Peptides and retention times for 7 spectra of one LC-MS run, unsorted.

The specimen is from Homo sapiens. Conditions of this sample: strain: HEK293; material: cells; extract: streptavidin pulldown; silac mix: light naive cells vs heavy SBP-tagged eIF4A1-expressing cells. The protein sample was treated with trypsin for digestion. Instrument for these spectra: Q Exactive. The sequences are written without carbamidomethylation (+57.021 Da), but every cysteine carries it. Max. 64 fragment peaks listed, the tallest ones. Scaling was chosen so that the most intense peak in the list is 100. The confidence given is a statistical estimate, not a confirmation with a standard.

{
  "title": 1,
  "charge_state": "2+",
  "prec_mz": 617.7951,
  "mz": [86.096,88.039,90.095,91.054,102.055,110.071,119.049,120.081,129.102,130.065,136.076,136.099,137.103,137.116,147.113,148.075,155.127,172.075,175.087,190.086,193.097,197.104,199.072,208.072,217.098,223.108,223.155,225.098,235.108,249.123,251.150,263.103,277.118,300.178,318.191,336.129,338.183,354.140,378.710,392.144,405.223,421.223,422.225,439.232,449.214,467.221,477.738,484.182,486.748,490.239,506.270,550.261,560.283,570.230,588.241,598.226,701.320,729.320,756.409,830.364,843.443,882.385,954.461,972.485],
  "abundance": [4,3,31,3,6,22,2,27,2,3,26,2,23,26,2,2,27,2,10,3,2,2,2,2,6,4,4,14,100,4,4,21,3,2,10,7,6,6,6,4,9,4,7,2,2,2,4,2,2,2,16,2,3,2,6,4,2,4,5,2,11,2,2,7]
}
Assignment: DFESHITSYK(+8) (confidence 99%)
Assigned peaks: y1+ +K(+8) (155.13), y2+ +Y (318.19), y3+ +S (405.22), y4+ +T (506.27), y6+ +HI (756.41), y6++ (378.71), y7+ +S (843.44), y7++ (422.23), y8+ +E (972.49), y8++ (486.75), y9++ +F (560.28), b2+ +DF (263.10), b3+ +E (392.14), b6+ +SHI (729.32), b7+ +T (830.36), y1-H2O+ (137.12), y2-H2O+ (300.18), y8-H2O++ (477.74), b5-H2O+ (598.23), a1+ (88.04), a2+ (235.11), a6+ (701.32), internal SH-CO (197.10), internal HI-CO (223.16), internal SH (225.10), internal FE-CO (249.12), internal HI (251.15), internal FE (277.12), internal ESH-H2O (336.13), internal SHI (338.18), internal ESH (354.14), internal SHIT (439.23), internal ESHI (467.22), immonium L/I (86.10), immonium E (102.06), immonium H (110.07), immonium F (120.08), immonium Y (136.08)
Retention time: 48.2 min

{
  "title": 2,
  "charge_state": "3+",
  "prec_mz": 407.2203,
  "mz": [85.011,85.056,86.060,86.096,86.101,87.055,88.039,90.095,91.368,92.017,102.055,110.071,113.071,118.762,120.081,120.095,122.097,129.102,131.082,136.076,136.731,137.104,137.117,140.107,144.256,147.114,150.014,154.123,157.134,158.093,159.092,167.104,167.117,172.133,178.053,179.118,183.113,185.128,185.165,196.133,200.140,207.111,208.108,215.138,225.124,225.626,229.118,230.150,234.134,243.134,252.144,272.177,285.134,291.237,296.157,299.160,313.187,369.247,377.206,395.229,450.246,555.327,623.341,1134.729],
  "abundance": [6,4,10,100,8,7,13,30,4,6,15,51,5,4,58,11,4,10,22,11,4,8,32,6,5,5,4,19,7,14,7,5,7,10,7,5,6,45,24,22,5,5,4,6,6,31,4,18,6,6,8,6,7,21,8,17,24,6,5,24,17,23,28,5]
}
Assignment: R(+10)LDLDFHQR(+10) (confidence 98%)
Assigned peaks: y1+ +R(+10) (185.13), y2+ +Q (313.19), y3+ +H (450.25), y3++ (225.63), y4++ +F (299.16), b3+ +R(+10)LD (395.23), b5+ +LD (623.34), y1-H2O+ (167.12), y2-NH3+ (296.16), internal LD (229.12), internal FH (285.13), immonium L/I (86.10), immonium D (88.04), immonium H (110.07), immonium F (120.08)
Retention time: 47.3 min

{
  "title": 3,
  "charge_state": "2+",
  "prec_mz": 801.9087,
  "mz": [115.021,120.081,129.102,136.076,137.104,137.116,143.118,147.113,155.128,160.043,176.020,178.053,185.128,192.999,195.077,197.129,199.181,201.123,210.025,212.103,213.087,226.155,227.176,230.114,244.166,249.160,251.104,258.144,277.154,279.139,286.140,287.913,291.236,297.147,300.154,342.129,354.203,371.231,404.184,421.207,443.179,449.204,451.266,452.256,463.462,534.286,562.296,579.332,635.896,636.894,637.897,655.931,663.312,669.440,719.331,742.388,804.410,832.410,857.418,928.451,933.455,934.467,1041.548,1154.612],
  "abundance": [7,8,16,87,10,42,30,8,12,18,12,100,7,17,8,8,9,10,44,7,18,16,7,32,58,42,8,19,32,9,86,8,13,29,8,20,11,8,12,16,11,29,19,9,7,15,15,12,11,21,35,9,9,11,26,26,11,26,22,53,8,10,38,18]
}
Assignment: GDIYLLADYQCK(+8)K(+8) (confidence 99%)
Assigned peaks: y1+ +K(+8) (155.13), y2+ +K(+8) (291.24), y3+ +C (451.27), y4+ +Q (579.33), y5+ +Y (742.39), y6+ +D (857.42), y7+ +A (928.45), y8+ +L (1041.55), y9+ +L (1154.61), b3+ +GDI (286.14), b4+ +Y (449.20), b5+ +L (562.30), y1-H2O+ (137.12), a3+ (258.14), a4+ (421.21), internal LAD (300.15), immonium Y (136.08)
Retention time: 62.0 min

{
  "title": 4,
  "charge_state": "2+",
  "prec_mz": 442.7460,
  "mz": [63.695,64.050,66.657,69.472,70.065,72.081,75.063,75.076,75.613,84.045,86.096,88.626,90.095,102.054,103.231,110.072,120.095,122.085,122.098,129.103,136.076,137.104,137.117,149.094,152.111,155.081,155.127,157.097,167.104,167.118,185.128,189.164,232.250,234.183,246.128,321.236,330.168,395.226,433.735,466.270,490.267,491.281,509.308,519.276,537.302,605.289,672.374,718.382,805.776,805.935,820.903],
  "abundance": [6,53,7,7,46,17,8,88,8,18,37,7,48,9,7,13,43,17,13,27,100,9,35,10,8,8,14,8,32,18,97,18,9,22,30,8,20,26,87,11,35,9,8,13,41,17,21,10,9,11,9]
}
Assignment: R(+10)LDAAYR(+10) (confidence 99%)
Assigned peaks: y1+ +R(+10) (185.13), y4+ +AAY (490.27), y5+ +D (605.29), y6+ +L (718.38), b3+ +R(+10)LD (395.23), b4+ +A (466.27), b5+ +A (537.30), y1-H2O+ (167.12), a5+ (509.31), precursor-H2O++ (433.74), immonium L/I (86.10), immonium Y (136.08)
Retention time: 27.5 min

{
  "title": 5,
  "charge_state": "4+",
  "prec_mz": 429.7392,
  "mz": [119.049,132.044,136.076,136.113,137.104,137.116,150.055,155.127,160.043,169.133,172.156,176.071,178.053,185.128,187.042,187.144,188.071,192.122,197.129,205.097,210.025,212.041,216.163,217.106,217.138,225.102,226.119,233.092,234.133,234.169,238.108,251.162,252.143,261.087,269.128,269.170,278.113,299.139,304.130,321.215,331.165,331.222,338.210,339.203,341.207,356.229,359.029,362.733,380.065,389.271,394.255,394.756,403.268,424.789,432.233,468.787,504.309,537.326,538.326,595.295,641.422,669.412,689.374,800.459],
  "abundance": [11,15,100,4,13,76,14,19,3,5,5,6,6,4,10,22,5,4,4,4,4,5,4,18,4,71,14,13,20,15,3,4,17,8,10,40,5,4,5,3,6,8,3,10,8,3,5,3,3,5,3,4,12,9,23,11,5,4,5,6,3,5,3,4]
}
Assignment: K(+8)PPK(+8)PQLMANYYNK(+8) (confidence 99%)
Assigned peaks: y1+ +K(+8) (155.13), y2+ +N (269.17), y3+ +Y (432.23), y4+ +Y (595.30), b2+ +K(+8)P (234.17), b3+ +P (331.22), b7++ (403.27), b8++ +M (468.79), b9++ +A (504.31), y1-H2O+ (137.12), y2-H2O+ (251.16), y2-NH3+ (252.14), b6-NH3++ (338.21), b7-NH3++ (394.76), internal PQL (339.20), immonium Y (136.08)
Retention time: 44.5 min

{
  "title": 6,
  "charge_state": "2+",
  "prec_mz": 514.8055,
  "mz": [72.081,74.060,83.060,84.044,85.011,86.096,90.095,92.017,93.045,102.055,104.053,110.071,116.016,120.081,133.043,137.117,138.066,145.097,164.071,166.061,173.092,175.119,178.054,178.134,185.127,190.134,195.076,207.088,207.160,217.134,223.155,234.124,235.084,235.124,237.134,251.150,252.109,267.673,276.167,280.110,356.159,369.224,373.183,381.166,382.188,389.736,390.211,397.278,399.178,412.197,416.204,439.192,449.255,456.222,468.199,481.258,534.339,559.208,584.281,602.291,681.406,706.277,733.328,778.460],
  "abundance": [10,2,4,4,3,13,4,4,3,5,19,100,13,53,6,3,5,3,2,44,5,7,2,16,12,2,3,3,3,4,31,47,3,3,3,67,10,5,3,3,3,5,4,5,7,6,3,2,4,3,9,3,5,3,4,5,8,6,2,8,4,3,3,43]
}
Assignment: LHPFHVIR(+10) (confidence 98%)
Assigned peaks: y1+ +R(+10) (185.13), y3+ +VI (397.28), y4+ +H (534.34), y4++ (267.67), y5+ +F (681.41), y6+ +P (778.46), y6++ (389.74), b2+ +LH (251.15), a2+ (223.16), internal HV (237.13), internal HPF (382.19), internal PFHV (481.26), immonium V (72.08), immonium L/I (86.10), immonium H (110.07), immonium F (120.08)
Retention time: 42.3 min

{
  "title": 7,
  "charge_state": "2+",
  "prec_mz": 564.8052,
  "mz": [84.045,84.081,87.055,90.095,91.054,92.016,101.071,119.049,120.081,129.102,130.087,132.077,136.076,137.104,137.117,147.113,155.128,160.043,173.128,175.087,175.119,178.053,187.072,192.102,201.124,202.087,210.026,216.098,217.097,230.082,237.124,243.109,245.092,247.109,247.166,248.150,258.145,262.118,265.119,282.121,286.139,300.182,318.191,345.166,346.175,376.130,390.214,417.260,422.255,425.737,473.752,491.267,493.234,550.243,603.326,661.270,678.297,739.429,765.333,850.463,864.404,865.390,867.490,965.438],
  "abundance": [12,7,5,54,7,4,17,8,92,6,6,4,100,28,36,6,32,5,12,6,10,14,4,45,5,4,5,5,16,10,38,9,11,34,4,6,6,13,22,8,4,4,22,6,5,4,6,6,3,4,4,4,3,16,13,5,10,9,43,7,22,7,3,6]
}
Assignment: FNQK(+8)GEVYK(+8) (confidence 99%)
Assigned peaks: y1+ +K(+8) (155.13), y2+ +Y (318.19), y3+ +V (417.26), y5+ +GE (603.33), y6+ +K(+8) (739.43), y7+ +Q (867.49), y8++ +N (491.27), b2+ +FN (262.12), y1-H2O+ (137.12), y2-H2O+ (300.18), y7-NH3+ (850.46), y7-NH3++ (425.74), b2-NH3+ (245.09), internal GEV (286.14), immonium E-H2O (84.05), immonium N (87.06), immonium Q (101.07), immonium F (120.08), immonium Y (136.08)
Retention time: 28.0 min